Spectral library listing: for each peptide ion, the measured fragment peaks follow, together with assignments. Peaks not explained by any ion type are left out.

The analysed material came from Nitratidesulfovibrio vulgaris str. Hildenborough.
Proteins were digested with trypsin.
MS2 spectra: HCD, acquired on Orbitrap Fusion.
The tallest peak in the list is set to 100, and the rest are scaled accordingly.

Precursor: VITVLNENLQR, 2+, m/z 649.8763
pk 173.129 14 int. TV-CO
pk 175.120 8 y1
pk 185.166 55 a2
pk 201.124 9 int. TV
pk 213.160 32 b2
pk 296.198 32 b3-H2O
pk 314.208 8 b3
pk 530.307 9 y4
pk 659.352 8 y5
pk 773.393 64 y6
pk 886.479 90 y7
pk 985.551 28 y8
pk 1086.591 100 y9
Probability correct: 99%